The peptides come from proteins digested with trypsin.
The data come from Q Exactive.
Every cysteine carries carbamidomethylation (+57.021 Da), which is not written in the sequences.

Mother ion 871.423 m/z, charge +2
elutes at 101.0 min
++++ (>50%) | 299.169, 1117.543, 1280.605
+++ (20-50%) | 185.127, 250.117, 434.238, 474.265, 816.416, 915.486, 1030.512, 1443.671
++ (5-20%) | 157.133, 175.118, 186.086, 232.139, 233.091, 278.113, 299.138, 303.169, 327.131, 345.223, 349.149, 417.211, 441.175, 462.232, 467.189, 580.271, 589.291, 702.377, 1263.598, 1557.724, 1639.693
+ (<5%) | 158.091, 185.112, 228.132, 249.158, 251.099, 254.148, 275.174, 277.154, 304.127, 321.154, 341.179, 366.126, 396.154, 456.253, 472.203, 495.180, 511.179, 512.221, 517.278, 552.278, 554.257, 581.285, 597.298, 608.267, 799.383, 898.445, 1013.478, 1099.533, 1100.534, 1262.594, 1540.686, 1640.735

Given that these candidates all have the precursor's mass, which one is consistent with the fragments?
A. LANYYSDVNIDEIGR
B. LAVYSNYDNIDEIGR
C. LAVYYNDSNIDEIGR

Best fit: A

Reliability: 99%
Fragment ions: 1117.543 y(10), 1280.605 y(11), 299.169 b(3), 816.416 y(7), 915.486 y(8), 250.117 internal NY-CO, 474.265 y(4), 1030.512 y(9), 185.127 b(2), 1443.671 y(12), 434.238 a(4), 589.291 y(5), 232.139 y(2), 157.133 a(2), 462.232 b(4), 345.223 y(3), 349.149 internal ANY, 278.113 internal NY, 702.377 y(6), 186.086 internal AN, 441.175 internal NYY, 1557.724 y(13), 233.091 internal YS-H2O, 175.118 y(1), 299.138 internal YY-CO, 327.131 internal YY, 1263.598 y(11)-H2O isotope, 1262.594 y(11)-H2O, 1540.686 y(13)-NH3, 456.253 y(4)-H2O, 251.099 internal YS, 472.203 internal NIDE, 1099.533 y(10)-H2O, 228.132 internal NI, 366.126 internal YSD, 1013.478 y(9)-NH3, 158.091 y(1)-NH3, 608.267 b(5)-NH3